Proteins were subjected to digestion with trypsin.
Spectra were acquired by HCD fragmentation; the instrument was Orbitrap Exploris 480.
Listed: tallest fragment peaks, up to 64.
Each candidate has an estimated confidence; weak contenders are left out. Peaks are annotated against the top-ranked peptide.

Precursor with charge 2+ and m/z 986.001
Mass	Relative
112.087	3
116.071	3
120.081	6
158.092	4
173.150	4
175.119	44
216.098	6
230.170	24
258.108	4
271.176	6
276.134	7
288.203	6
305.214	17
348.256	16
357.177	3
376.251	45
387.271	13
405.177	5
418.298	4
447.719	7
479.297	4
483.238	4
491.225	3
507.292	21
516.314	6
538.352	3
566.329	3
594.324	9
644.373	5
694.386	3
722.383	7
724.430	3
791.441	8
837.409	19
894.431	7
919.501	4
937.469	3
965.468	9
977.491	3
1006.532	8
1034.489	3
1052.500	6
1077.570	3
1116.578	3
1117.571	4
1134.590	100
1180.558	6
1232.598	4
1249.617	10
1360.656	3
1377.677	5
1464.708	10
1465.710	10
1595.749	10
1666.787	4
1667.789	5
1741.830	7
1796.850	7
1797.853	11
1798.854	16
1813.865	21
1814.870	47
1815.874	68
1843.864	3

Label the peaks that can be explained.
y1 175.119; y2 288.203; y3 387.271; y4 516.314; y5 644.373; y6 791.441; y7 919.501; y8 1006.532; y9 1077.570; y10 1134.590; y11 1249.617; y12 1377.677; y13 1464.708; y14 1595.749; b1 376.251; b2 507.292; b3 594.324; b4 722.383; b5 837.409; b6 894.431; b7 965.468; b8 1052.500; b9 1180.558; y1-NH3 158.092; y2-NH3 271.176; y10-H2O 1116.578; y10-NH3 1117.571; y11-NH3 1232.598; y12-NH3 1360.656; b8-H2O 1034.489; a1 348.256; a2 479.297; a3 566.329; a4 694.386; a7 937.469; precursor-NH3++ 977.491; internal-SQ 216.098; internal-QE 258.108; internal-QF 276.134; internal-QEV 357.177; internal-FQE 405.177; internal-SQFQ 491.225; imm R-NH3 112.087; imm F 120.081; tag ion 305.214; y13 isotope 1465.710

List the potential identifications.
[TMTpro]-AMSQDGASQFQEVIR (prob. 0.99)